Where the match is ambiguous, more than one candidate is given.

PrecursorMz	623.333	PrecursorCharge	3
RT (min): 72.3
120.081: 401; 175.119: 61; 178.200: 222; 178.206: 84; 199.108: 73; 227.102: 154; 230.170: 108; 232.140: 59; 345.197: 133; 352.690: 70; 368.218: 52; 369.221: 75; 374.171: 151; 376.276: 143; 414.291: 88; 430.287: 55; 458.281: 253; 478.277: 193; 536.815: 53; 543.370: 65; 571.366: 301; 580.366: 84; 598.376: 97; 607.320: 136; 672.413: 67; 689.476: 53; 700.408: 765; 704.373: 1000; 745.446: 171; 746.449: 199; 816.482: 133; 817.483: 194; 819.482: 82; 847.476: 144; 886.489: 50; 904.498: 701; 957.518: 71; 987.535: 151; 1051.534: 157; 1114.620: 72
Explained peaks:
175.12  y1
232.14  y2
478.28  y4
607.32  y5
704.37  y6
352.69  y6++
345.20  b1
458.28  b2
571.37  b3
700.41  b4
847.48  b5
904.50  b6
1051.53  b7
957.52  y9-CH4SO
886.49  b6-H2O
987.54  b7-CH4SO
430.29  a2
543.37  a3
672.41  a4
819.48  a5
199.11  int(PE-CO)
227.10  int(PE)
374.17  int(PEF)
120.08  immonium F
230.17  intact tag
Rank 1: [+229.1629]-DLIEFGM[+15.9949]IPEFVGR - firm, 99%
Elemental formula: C83[13C]4H135N18[15N]O24S; Matched intensity: 76%; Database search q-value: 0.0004; Protein: ATP-dependent clpX-like chaperone, mitochondrial (Clpx, Q9JHS4); Location: 487-500; Species: Mus musculus

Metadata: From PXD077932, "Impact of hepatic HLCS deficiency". Sample origin: Mus musculus. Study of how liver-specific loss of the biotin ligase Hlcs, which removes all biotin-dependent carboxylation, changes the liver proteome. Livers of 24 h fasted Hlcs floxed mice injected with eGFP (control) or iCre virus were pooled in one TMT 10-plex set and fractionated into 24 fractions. Sample details: run type: fraction series; material: liver; genotype: Hlcs floxed; time: 24 h fasted; tmt mix: eGFP-injected control and iCre-injected Hlcs liver knockout; fraction: 5. Proteins were proteolysed with trypsin. Precursors were fragmented using HCD; instrument: Orbitrap Fusion Lumos.